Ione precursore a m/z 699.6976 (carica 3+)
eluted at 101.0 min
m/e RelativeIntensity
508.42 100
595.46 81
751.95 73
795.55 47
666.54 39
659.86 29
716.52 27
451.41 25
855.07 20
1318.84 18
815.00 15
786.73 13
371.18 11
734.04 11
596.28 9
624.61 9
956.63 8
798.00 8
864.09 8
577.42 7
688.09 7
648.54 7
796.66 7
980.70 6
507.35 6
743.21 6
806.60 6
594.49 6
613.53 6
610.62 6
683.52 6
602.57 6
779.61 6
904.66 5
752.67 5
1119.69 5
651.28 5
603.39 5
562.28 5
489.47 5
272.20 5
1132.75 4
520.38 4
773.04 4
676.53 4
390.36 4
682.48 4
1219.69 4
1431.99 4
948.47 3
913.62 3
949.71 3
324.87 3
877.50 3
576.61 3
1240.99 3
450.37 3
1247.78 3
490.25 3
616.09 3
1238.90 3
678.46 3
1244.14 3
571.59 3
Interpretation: GDVVNQDDLYQALASGK(+304.21) [99%]
Precursor mass error: -0.0 ppm
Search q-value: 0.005
Measured neutral mass: 2096.071 Da
Stretches of unproven order: G1-V3, N5-Q6, D7-L9
Matched peaks:
y1	451.41
y2	508.42
y3	595.46
y4	666.54
y5	779.61
y5²⁺	390.36
y8²⁺	571.59
y13²⁺	864.09
y14²⁺	913.62
b3	272.20
b4	371.18
b6	613.53
b9	956.63
b10	1119.69
b11	1247.78
b11²⁺	624.61
b12	1318.84
b12²⁺	659.86
b13²⁺	716.52
b14²⁺	751.95
b15²⁺	795.55
y3-H2O	577.42
y4-H2O	648.54
y11-H2O²⁺	734.04
y13-H2O²⁺	855.07
b15-H2O²⁺	786.73
b16-H2O²⁺	815.00
y3+i	596.28

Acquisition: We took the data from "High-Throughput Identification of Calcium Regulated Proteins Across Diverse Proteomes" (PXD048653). The biological material was derived from Homo sapiens. Sample conditions: strain: HEK293T; material: cell lysate, soluble fraction after heating; treatment: thermal gradient 42-62 °C (PISA). enzyme=trypsin. Fragmentation: CID; instrument: Orbitrap Eclipse. Fragment masses are of low resolution, good to about 0.5 m/z.